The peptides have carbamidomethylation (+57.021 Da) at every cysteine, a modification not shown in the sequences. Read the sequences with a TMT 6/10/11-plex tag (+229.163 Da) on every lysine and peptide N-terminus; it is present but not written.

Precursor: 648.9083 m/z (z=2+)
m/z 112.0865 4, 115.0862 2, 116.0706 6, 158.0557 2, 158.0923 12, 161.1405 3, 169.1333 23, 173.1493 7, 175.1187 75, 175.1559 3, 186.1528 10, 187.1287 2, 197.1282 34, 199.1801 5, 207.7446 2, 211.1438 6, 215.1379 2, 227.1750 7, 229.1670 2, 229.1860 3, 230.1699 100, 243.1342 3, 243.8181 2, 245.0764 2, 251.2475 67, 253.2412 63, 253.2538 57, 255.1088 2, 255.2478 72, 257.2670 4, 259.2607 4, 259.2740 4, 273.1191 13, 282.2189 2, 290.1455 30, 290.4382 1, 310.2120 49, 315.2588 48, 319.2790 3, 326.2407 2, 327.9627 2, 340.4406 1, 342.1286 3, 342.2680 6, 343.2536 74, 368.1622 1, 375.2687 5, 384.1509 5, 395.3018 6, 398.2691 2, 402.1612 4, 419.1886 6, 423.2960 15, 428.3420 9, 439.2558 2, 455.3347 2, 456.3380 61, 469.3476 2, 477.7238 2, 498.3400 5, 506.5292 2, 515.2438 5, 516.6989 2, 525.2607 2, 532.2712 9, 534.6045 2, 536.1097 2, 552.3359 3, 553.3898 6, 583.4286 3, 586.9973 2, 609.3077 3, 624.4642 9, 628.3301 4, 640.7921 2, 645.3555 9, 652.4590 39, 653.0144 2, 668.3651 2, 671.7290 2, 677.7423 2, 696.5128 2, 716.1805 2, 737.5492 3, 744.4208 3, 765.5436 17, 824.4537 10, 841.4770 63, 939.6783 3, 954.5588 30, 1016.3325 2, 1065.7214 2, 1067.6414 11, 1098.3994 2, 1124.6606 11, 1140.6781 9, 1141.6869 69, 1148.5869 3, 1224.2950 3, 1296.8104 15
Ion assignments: {"cleaved tag": 230.1699, "y1": 175.1187, "b1": 343.2536, "y7": 841.4770, "b2": 456.3380, "int IPV": 310.2120, "a1": 315.2588, "b4": 652.4590, "y8": 954.5588, "y2": 290.1455, "b5": 765.5436, "precursor": 1296.8104, "int IPVL": 423.2960, "y2-NH3": 273.1191, "y1-NH3": 158.0923, "y7-NH3": 824.4537, "a2": 428.3420, "a4": 624.4642, "y4": 532.2712, "y5": 645.3555, "y3": 419.1886, "b3": 553.3898, "y4-NH3": 515.2438, "y5-NH3": 628.3301, "y3-NH3": 402.1612, "imm R-NH3": 112.0865, "a5": 737.5492, "y6": 744.4208, "int PVLLE": 552.3359, "int VLL": 326.2407}
Suggested sequence: LIPVLLEDR
Match confidence: confident
Modified residues: only the fixed ones
Formula: C57[13C]4H106N13[15N]O16
Monoisotopic mass: 1295.8016 Da
Explained intensity: 55%
Bonds covered: 8 of 8
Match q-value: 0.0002
Observed mass: 1295.802 Da

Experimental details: The biological source of the sample is Mytilus galloprovincialis. The sample: material: oocytes; multiplexed conditions: seawater control, DMSO 1.5 M, ethylene glycol 1.5 M, each cryoprotectant with flash freezing or monitored slow freezing; fraction: 6. Protein digestion was performed with trypsin. The mass spectrometer was LTQ Orbitrap Elite.